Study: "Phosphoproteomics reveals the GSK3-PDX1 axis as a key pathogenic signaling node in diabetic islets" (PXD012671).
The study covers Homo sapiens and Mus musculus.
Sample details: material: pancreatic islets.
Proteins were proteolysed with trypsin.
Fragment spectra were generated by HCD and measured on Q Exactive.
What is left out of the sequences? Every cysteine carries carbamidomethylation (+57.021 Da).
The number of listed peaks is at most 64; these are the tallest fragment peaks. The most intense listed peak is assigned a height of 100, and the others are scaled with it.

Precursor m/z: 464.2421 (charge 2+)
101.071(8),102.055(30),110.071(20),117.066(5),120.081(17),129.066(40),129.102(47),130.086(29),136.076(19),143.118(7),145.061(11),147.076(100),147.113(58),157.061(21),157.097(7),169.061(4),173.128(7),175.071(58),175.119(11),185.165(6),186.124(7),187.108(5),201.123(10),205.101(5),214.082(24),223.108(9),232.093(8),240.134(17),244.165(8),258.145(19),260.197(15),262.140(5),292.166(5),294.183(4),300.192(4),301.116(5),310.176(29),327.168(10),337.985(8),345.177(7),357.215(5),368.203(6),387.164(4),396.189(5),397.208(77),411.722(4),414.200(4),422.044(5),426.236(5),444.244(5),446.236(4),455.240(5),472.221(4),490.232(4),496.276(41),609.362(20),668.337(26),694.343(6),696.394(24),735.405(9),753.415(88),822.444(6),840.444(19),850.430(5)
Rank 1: SSGSLVSYK (0.99)
Calculated mass: 926.4709 Da | Precursor error: -1.4 ppm | Matched intensity: 73% | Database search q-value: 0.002 | Residues the ladder does not order: none
Annotation:
101.071(8) = unassigned,102.055(30) = unassigned,110.071(20) = unassigned,117.066(5) = int SG-CO,120.081(17) = unassigned,129.066(40) = unassigned,129.102(47) = y1-H2O,130.086(29) = y1-NH3,136.076(19) = imm Y,143.118(7) = unassigned,145.061(11) = int SG,147.076(100) = a2,147.113(58) = y1,157.061(21) = b2-H2O,157.097(7) = unassigned,169.061(4) = unassigned,173.128(7) = int SL-CO,175.071(58) = b2,175.119(11) = unassigned,185.165(6) = unassigned,186.124(7) = unassigned,187.108(5) = int VS,201.123(10) = int SL,205.101(5) = unassigned,214.082(24) = b3-H2O,223.108(9) = unassigned,232.093(8) = b3,240.134(17) = int GSL-H2O,244.165(8) = unassigned,258.145(19) = int GSL,260.197(15) = unassigned,262.140(5) = unassigned,292.166(5) = y2-H2O,294.183(4) = unassigned,300.192(4) = int SLV,301.116(5) = b4-H2O,310.176(29) = y2,327.168(10) = unassigned,337.985(8) = unassigned,345.177(7) = int SGSL,357.215(5) = int GSLV,368.203(6) = y7-H2O^2+,387.164(4) = unassigned,396.189(5) = unassigned,397.208(77) = y3,411.722(4) = y8-H2O^2+,414.200(4) = b5-H2O,422.044(5) = unassigned,426.236(5) = unassigned,444.244(5) = unassigned,446.236(4) = unassigned,455.240(5) = p-H2O^2+,472.221(4) = unassigned,490.232(4) = unassigned,496.276(41) = y4,609.362(20) = y5,668.337(26) = unassigned,694.343(6) = unassigned,696.394(24) = y6,735.405(9) = y7-H2O,753.415(88) = y7,822.444(6) = y8-H2O,840.444(19) = y8,850.430(5) = unassigned